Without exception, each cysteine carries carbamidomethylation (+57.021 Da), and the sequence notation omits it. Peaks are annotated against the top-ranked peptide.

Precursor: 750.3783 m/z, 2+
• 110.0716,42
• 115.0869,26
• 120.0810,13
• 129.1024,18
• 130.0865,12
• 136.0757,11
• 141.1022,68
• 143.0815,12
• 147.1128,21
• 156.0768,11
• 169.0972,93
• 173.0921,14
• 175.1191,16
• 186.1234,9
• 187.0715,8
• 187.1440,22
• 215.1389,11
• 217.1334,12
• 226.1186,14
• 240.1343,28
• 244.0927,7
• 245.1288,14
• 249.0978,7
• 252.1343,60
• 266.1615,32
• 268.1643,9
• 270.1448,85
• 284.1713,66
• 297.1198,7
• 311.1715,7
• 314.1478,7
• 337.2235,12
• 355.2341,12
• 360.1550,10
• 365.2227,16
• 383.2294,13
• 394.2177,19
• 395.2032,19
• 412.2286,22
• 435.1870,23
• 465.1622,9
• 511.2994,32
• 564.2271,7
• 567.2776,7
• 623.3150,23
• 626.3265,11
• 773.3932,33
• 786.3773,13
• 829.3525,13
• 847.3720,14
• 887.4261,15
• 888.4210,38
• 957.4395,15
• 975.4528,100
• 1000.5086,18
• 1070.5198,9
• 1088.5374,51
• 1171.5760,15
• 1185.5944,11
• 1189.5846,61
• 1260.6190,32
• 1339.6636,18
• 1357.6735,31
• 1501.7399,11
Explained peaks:
110.0716  imm(H)
115.0869  a2
120.0810  imm(F)
129.1024  y1-H2O
130.0865  y1-NH3
141.1022  int. AP-CO
143.0815  b2
147.1128  y1
169.0972  int. AP
173.0921  int. AT
187.1440  int. TL-CO
215.1389  int. TL
240.1343  b3
252.1343  int. PAT-H2O
266.1615  y2-H2O
270.1448  int. PAT
284.1713  y2
311.1715  b4
383.2294  int. PATL
394.2177  y3-H2O
395.2032  y3-NH3
412.2286  y3
465.1622  int. SDFD
511.2994  y4
626.3265  y5
773.3932  y6
888.4210  y7
957.4395  y8-H2O
975.4528  y8
1070.5198  b11-H2O
1171.5760  y10-H2O
1189.5846  y10
1260.6190  y11
1339.6636  y12-H2O
1357.6735  y12
Sequence: AAPATLSDFDVQHK
Match confidence: 99%
Mods: none
Precursor error: +0.3 ppm
Bond coverage: 11 of 13
Termini: one end was not made by the enzyme
Residues whose order the peaks leave open: T5-L6

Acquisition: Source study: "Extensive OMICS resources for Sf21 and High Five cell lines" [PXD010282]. Species in the dataset: Spodoptera frugiperda and Trichoplusia ni. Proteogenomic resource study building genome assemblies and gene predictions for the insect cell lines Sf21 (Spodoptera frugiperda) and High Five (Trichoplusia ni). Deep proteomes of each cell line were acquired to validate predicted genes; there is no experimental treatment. Sample details: strain: Sf21; material: cells; extract: tryptic peptides, high pH reversed-phase prefractionated; method: MaxQuant Andromeda peak list, HCD FTMS. Proteins were proteolysed with trypsin. Processing: isotope clusters collapsed and converted to charge 1; other peaks left as measured.